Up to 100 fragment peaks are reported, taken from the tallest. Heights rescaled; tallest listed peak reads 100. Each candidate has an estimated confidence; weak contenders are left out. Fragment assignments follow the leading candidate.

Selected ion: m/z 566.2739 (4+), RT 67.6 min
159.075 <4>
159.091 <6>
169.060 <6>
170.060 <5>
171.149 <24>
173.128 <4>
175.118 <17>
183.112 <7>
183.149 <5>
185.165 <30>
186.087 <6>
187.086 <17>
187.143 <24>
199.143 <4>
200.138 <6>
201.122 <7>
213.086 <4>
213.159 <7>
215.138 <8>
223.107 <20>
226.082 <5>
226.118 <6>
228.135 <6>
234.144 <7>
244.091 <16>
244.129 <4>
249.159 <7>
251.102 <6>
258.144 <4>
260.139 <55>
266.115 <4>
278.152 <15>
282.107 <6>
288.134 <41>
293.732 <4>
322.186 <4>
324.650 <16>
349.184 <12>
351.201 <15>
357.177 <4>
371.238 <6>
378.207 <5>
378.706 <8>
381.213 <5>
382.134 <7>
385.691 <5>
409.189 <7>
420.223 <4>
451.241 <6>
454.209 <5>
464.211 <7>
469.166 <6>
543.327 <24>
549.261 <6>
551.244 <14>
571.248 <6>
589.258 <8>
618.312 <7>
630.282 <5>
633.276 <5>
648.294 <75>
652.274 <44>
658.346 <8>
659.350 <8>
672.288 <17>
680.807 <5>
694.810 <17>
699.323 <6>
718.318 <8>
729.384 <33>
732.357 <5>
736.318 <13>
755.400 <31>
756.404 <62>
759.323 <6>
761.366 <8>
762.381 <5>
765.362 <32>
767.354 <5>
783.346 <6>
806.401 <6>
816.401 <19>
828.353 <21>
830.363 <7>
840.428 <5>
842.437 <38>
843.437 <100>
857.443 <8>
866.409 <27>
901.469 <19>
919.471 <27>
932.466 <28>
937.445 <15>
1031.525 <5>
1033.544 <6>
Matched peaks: 175.12: y1, 349.18: y3, 464.21: y4, 551.24: y5, 648.29: y6, 324.65: y6^2, 761.37: y7, 382.13: b3, 469.17: b4, 694.81: b12^2, 630.28: y6-H2O, 857.44: y8-NH3, 840.43: y15-NH3^2, 932.47: y17-NH3^2, 226.08: b4-H2O^2
Match: [Acetyl]-SDHSPISNKENHLLPSDSSR
Confidence: high, 90%
Alternative assignments: -
Theoretical neutral mass: 2261.0673 Da | Share of listed intensity explained: 18% | Cleavages seen: 9 of 19 | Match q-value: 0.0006 | Order not fixed by the main ion series: S1-H3, P5-H12

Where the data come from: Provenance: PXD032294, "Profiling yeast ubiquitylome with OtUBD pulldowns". The sample comes from Saccharomyces cerevisiae. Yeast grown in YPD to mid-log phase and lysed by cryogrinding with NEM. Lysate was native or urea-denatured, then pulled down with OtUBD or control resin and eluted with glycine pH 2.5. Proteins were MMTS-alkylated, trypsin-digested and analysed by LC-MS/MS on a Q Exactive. Experimental condition: material: whole cell lysate, affinity pulldown eluate; medium: YPD; time: mid-exponential phase. Enzyme used for proteolysis: trypsin. Instrument = Q Exactive.